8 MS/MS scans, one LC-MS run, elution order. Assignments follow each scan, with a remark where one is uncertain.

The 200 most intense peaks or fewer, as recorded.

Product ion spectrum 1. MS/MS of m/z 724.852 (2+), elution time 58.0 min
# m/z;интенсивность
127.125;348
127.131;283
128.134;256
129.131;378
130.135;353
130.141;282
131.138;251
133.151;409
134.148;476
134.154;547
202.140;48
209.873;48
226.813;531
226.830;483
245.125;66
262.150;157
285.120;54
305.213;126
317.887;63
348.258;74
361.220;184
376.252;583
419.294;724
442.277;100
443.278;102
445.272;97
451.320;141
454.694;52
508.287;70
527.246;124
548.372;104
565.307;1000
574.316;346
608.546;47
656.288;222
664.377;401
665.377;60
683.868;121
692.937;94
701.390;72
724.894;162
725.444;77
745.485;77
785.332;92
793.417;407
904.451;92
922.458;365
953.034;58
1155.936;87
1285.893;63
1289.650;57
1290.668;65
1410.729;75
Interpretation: (tmtpro)-AC(triox)EEVGFVSR, 0.90
Bonds covered: 8 of 9
Peak labels: tag reporter at 127.125 | tag reporter at 127.131 | tag reporter at 128.134 | tag reporter at 129.131 | tag reporter at 130.135 | tag reporter at 130.141 | tag reporter at 131.138 | tag reporter at 133.151 | tag reporter at 134.148 | tag reporter at 134.154 | y2-NH3 at 245.125 | y2 at 262.150 | intact tag at 305.213 | a1 at 348.258 | y3 at 361.220 | b1 at 376.252 | y4 at 508.287 | b2 at 527.246 | y5 at 565.307 | b3 at 656.288 | y6 at 664.377 | y6 13C at 665.377 | b4 at 785.332 | y7 at 793.417 | y8-H2O at 904.451 | y8 at 922.458

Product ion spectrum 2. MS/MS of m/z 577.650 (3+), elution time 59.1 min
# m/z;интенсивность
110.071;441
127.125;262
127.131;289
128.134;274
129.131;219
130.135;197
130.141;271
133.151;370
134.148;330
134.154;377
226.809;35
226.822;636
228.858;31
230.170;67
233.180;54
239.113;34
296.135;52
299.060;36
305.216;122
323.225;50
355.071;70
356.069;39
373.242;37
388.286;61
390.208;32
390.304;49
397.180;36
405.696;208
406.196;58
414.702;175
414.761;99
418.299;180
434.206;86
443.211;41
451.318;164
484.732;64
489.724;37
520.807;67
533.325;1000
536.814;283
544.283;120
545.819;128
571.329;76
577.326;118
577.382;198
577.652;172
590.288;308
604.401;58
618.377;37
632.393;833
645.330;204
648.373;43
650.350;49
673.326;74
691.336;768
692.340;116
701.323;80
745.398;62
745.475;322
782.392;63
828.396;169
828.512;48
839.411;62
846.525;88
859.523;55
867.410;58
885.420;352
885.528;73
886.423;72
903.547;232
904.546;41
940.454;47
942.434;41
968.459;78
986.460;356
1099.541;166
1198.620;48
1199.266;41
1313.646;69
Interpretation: (tmtpro)-LDVLTGHTAT(fo)NTR, 0.80; else (tmtpro)-LDVLTGHTATNT(fo)R, 0.05
The site of the modification is ambiguous.
Peak labels for the first candidate: imm. H at 110.071 | tag reporter at 127.125 | tag reporter at 127.131 | tag reporter at 128.134 | tag reporter at 129.131 | tag reporter at 130.135 | tag reporter at 130.141 | tag reporter at 133.151 | tag reporter at 134.148 | tag reporter at 134.154 | internal HT at 239.113 | internal TGH at 296.135 | intact tag at 305.216 | y3 at 390.208 | a1 at 390.304 | internal TGHT at 397.180 | y7-H2O++ at 405.696 | y7-H2O++ 13C at 406.196 | y7++ at 414.702 | b1 at 418.299 | y8-H2O++ at 434.206 | y8++ at 443.211 | y9-H2O++ at 484.732 | b7++ at 520.807 | b2 at 533.325 | b8++ at 571.329 | parent+++ at 577.652 | y5 at 590.288 | a3 at 604.401 | b3 at 632.393 | y6-H2O at 673.326 | y6 at 691.336 | y6 13C at 692.340 | b4 at 745.475 | y7 at 828.396 | b5-H2O at 828.512 | b5 at 846.525 | y8-H2O at 867.410 | y8 at 885.420 | b6-H2O at 885.528 | y8 13C at 886.423 | b6 at 903.547 | b6 13C at 904.546 | y9-H2O at 968.459 | y9 at 986.460 | y10 at 1099.541 | y11 at 1198.620 | y12 at 1313.646

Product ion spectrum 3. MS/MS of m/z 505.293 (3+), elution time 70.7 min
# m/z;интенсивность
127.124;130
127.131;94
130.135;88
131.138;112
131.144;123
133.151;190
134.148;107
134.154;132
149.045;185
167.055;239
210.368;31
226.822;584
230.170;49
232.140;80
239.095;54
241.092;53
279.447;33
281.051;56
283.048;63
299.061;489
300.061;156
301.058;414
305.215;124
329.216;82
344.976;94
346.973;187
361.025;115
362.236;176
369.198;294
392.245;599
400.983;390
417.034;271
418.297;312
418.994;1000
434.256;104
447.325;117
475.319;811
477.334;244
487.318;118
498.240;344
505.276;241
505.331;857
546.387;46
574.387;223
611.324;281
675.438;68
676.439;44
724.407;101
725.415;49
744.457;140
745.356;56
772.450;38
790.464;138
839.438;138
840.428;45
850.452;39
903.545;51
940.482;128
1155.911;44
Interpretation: (tmtpro)-GLVTS(fo)LIEHGR, 0.90
Bonds covered: 9 of 10
Source protein: Large ribosomal subunit protein bL17 (rplQ, Q6MJ37)
Species: Bdellovibrio bacteriovorus
Peak labels: tag reporter at 127.124 | tag reporter at 127.131 | tag reporter at 130.135 | tag reporter at 131.138 | tag reporter at 131.144 | tag reporter at 133.151 | tag reporter at 134.148 | tag reporter at 134.154 | y2 at 232.140 | intact tag at 305.215 | b1 at 362.236 | y3 at 369.198 | a2 at 447.325 | b2 at 475.319 | y4 at 498.240 | a3 at 546.387 | b3 at 574.387 | y5 at 611.324 | b4 at 675.438 | b4 13C at 676.439 | y6 at 724.407 | y6 13C at 725.415 | b5-H2O at 772.450 | b5 at 790.464 | y7 at 839.438 | b6 at 903.545 | y8 at 940.482

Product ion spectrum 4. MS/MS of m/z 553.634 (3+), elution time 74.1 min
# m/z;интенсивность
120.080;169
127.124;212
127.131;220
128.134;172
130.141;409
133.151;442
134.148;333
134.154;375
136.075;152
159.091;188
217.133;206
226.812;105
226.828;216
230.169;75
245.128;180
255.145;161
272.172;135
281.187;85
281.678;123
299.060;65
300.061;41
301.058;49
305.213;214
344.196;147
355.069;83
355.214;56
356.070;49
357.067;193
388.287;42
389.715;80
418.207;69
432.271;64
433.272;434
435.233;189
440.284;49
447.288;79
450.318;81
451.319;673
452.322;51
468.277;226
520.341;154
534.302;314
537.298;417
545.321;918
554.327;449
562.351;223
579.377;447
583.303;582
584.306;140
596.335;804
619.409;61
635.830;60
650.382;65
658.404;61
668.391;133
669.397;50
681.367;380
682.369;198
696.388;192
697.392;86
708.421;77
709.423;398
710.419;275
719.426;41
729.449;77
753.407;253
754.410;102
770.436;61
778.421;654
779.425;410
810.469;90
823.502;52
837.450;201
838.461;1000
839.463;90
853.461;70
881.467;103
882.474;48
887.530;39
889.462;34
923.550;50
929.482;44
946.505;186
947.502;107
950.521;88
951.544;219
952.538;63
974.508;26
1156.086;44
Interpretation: (tmtpro)-YS(fo)IGQPFVYPR, 0.90
Bonds covered: 9 of 10
Peak labels: imm. F at 120.080 | tag reporter at 127.124 | tag reporter at 127.131 | tag reporter at 128.134 | tag reporter at 130.141 | tag reporter at 133.151 | tag reporter at 134.148 | tag reporter at 134.154 | imm. Y at 136.075 | y2-NH3 at 255.145 | y2 at 272.172 | intact tag at 305.213 | internal PFV at 344.196 | y6++ at 389.715 | y3-NH3 at 418.207 | y3 at 435.233 | a1 at 440.284 | b1 at 468.277 | y4 at 534.302 | b2 at 583.303 | b2 13C at 584.306 | a3 at 668.391 | a3 13C at 669.397 | y5 at 681.367 | y5 13C at 682.369 | b3 at 696.388 | b3 13C at 697.392 | b4 at 753.407 | b4 13C at 754.410 | y6 at 778.421 | y6 13C at 779.425 | b5 at 881.467 | b5 13C at 882.474 | y7-NH3 at 889.462

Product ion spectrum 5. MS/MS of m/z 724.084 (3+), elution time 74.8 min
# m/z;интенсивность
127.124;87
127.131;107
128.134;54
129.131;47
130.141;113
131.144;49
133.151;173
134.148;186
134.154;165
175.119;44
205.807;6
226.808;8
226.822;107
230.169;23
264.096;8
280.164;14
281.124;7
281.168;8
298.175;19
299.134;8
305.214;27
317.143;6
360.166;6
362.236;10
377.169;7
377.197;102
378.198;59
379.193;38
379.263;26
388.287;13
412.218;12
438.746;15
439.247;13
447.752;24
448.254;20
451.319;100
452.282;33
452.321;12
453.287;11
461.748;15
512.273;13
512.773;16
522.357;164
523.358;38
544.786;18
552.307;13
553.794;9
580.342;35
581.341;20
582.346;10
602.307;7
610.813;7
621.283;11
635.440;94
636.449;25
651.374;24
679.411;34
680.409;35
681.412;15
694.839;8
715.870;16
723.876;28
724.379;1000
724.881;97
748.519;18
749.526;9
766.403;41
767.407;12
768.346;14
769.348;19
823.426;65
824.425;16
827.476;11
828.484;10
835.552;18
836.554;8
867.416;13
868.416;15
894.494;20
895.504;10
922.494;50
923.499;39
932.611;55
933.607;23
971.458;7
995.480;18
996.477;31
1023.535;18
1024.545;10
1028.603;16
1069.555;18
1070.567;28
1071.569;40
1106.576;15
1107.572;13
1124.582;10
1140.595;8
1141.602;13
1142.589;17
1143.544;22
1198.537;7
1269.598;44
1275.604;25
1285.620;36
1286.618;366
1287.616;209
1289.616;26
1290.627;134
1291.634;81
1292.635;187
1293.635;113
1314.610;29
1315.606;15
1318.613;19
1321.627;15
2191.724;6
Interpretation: (tmtpro)-GW(kyn)VDGVTTNPSLIAK(tmtpro), 0.90
Bonds covered: 14 of 14
Source protein: Probable transaldolase (tal, Q6MRM6)
Species: Bdellovibrio bacteriovorus
Peak labels: tag reporter at 127.124 | tag reporter at 127.131 | tag reporter at 128.134 | tag reporter at 129.131 | tag reporter at 130.141 | tag reporter at 131.144 | tag reporter at 133.151 | tag reporter at 134.148 | tag reporter at 134.154 | internal PSL-H2O at 280.164 | internal NPS-H2O at 281.124 | internal PSL at 298.175 | internal NPS at 299.134 | intact tag at 305.214 | internal TTN at 317.143 | b1 at 362.236 | internal NPSL at 412.218 | y1 at 451.319 | y1 13C at 452.321 | y2 at 522.357 | y2 13C at 523.358 | b2 at 552.307 | y3 at 635.440 | y3 13C at 636.449 | b3 at 651.374 | y4 at 748.519 | y4 13C at 749.526 | b4 at 766.403 | b4 13C at 767.407 | b5 at 823.426 | b5 13C at 824.425 | y5 at 835.552 | y5 13C at 836.554 | a6 at 894.494 | a6 13C at 895.504 | b6 at 922.494 | b6 13C at 923.499 | y6 at 932.611 | y6 13C at 933.607 | b7 at 1023.535 | b7 13C at 1024.545 | b8-H2O at 1106.576 | b8-H2O 13C at 1107.572 | b8 at 1124.582

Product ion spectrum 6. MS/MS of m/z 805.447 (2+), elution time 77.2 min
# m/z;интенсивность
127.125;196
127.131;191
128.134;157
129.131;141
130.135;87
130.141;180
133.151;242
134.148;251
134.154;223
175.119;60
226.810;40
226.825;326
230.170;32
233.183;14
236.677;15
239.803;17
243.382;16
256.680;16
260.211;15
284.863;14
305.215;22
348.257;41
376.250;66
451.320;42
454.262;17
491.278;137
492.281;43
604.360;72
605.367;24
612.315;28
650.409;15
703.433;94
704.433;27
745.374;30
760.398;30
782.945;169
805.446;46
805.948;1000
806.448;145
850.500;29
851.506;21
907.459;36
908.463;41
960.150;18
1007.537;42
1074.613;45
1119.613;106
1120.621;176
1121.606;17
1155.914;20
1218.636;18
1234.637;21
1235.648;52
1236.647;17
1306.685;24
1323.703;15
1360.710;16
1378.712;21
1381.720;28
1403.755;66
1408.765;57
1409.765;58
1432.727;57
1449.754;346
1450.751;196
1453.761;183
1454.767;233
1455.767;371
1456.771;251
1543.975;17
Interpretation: (tmtpro)-ADLVFGS(fo)NSVLR, 0.45; else (tmtpro)-ADLVFGSNS(fo)VLR, 0.45
The site of the modification is ambiguous.
Peak labels for the first candidate: tag reporter at 127.125 | tag reporter at 127.131 | tag reporter at 128.134 | tag reporter at 129.131 | tag reporter at 130.135 | tag reporter at 130.141 | tag reporter at 133.151 | tag reporter at 134.148 | tag reporter at 134.154 | y1 at 175.119 | intact tag at 305.215 | a1 at 348.257 | b1 at 376.250 | b2 at 491.278 | b2 13C at 492.281 | b3 at 604.360 | b3 13C at 605.367 | b4 at 703.433 | b4 13C at 704.433 | y7 at 760.398 | parent++ at 805.446 | b5 at 850.500 | b5 13C at 851.506 | y8 at 907.459 | y8 13C at 908.463 | y10 at 1119.613 | y11 at 1234.637

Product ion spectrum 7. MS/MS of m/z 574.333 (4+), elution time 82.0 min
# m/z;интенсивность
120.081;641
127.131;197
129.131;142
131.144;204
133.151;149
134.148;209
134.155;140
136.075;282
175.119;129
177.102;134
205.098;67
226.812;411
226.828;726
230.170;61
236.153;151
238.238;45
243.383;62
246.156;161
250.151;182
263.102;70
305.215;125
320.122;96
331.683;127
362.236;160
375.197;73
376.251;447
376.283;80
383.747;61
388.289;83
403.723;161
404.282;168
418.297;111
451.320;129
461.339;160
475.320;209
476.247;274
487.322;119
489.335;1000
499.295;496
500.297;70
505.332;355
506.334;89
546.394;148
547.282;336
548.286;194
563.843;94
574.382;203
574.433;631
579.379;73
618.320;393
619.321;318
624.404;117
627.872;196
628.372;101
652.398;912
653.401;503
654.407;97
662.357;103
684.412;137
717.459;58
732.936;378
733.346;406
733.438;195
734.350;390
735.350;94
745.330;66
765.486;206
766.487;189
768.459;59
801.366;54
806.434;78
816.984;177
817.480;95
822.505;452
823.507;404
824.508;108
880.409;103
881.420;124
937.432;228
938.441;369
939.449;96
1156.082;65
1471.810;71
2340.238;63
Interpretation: (tmtpro)-GHYPAPLQALEVIQK(tmtpro) with a sodium ion in place of a proton (+21.982 Da) (unlocalised), 0.90
Source protein: enoyl-CoA hydratase (Bd1836, Q6MM12)
Species: Bdellovibrio bacteriovorus
Peak labels: tag reporter at 127.131 | tag reporter at 129.131 | tag reporter at 131.144 | tag reporter at 133.151 | tag reporter at 134.148 | tag reporter at 134.155 | imm. Y at 136.075 | b2++ at 250.151 | intact tag at 305.215 | b3++ at 331.683 | b1 at 362.236 | y1 at 451.320 | b2 at 499.295 | b2 13C at 500.297 | y7++ at 563.843 | y2 at 579.379 | y8++ at 627.872 | y8++ 13C at 628.372 | b3 at 662.357 | y9++ at 684.412 | y10++ at 732.936 | y10++ 13C at 733.438 | y11++ at 768.459 | y12++ at 816.984 | y12++ 13C at 817.480

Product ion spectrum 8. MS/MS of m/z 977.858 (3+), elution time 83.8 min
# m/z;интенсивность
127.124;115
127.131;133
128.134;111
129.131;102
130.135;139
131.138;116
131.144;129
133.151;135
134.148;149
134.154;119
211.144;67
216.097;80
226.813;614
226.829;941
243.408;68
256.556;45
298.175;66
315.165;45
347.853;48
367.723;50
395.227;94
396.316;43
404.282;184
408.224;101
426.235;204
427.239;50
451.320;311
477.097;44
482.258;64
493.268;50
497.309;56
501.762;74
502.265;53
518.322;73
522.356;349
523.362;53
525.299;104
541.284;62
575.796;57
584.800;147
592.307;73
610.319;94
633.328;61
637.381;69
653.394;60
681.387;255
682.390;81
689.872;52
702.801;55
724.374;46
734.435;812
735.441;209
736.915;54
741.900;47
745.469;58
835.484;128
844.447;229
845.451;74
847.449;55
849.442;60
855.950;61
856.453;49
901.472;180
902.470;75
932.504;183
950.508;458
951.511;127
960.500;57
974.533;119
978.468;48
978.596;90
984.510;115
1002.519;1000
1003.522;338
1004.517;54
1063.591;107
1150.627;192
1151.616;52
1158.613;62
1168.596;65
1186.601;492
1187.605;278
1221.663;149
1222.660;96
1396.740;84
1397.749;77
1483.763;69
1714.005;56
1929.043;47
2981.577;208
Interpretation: (tmtpro)-VNYYGTPSPLSQVASIS(fo)TPDAK(tmtpro), 0.90
Bonds covered: 18 of 21
Source protein: Ribosome-recycling factor (frr, P61302)
Species: Bdellovibrio bacteriovorus
Peak labels: tag reporter at 127.124 | tag reporter at 127.131 | tag reporter at 128.134 | tag reporter at 129.131 | tag reporter at 130.135 | tag reporter at 131.138 | tag reporter at 131.144 | tag reporter at 133.151 | tag reporter at 134.148 | tag reporter at 134.154 | internal PL at 211.144 | internal SQ at 216.097 | internal SPL at 298.175 | internal SQV at 315.165 | y4++ at 367.723 | internal PSPL at 395.227 | b1 at 404.282 | internal PLSQ at 426.235 | internal PLSQ 13C at 427.239 | y1 at 451.320 | internal PSPLS at 482.258 | b2 at 518.322 | y2 at 522.356 | y2 13C at 523.362 | internal PLSQV at 525.299 | internal PSPLSQ at 610.319 | y3 at 637.381 | a3 at 653.394 | b3 at 681.387 | b3 13C at 682.390 | y4 at 734.435 | y4 13C at 735.441 | y5 at 835.484 | b4 at 844.447 | b4 13C at 845.451 | b5 at 901.472 | b5 13C at 902.470 | y6-H2O at 932.504 | y6 at 950.508 | y6 13C at 951.511 | b6-H2O at 984.510 | b6 at 1002.519 | b6 13C at 1003.522 | b6 13C2 at 1004.517 | y7 at 1063.591 | y8 at 1150.627 | a8 at 1158.613 | b8-H2O at 1168.596 | b8 at 1186.601 | b8 13C at 1187.605 | y9 at 1221.663 | y9 13C at 1222.660 | b10 at 1396.740 | b10 13C at 1397.749 | b11 at 1483.763

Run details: Proteolytic enzyme: trypsin. Instrument of acquisition: Orbitrap Fusion Lumos.